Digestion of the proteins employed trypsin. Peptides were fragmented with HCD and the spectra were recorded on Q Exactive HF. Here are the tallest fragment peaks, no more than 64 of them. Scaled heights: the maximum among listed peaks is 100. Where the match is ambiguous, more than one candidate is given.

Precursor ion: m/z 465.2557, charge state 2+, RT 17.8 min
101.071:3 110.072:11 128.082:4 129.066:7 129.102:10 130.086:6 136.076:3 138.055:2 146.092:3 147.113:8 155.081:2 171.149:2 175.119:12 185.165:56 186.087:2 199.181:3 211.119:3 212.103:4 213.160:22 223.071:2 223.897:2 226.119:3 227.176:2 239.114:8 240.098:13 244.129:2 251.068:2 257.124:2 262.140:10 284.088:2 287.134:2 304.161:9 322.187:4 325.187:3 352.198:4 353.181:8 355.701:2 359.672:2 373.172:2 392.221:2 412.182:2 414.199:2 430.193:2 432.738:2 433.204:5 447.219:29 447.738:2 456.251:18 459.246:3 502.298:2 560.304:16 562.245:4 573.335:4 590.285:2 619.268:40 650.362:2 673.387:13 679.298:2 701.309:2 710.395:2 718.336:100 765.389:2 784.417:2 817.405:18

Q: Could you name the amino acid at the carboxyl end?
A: Lysine, K.

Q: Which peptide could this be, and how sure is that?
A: QQLLGQDK (prob. 99%)

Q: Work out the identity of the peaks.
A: 101.071 is a1; 129.102 is y1-H2O; 130.086 is y1-NH3; 147.113 is y1; 239.114 is b2-H2O; 240.098 is b2-NH3; 244.129 is y2-H2O; 257.124 is b2; 262.140 is y2; 352.198 is b3-H2O; 353.181 is b3-NH3; 373.172 is y3-NH3; 392.221 is y7-H2O^2+; 414.199 is int. LGQD; 430.193 is y4-NH3; 447.219 is y4; 456.251 is precursor-H2O^2+; 560.304 is y5; 650.362 is b6-H2O; 673.387 is y6; 765.389 is b7-H2O; 784.417 is y7-NH3

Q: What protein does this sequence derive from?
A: 16S rRNA processing protein RimM family (C24_LOCUS24707, A0A5S9YCN4, Arabidopsis thaliana), residues 119 to 126; the same sequence is also encoded elsewhere (other genes: 3).

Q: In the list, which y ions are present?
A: y1, y2, y4, y5 and y6.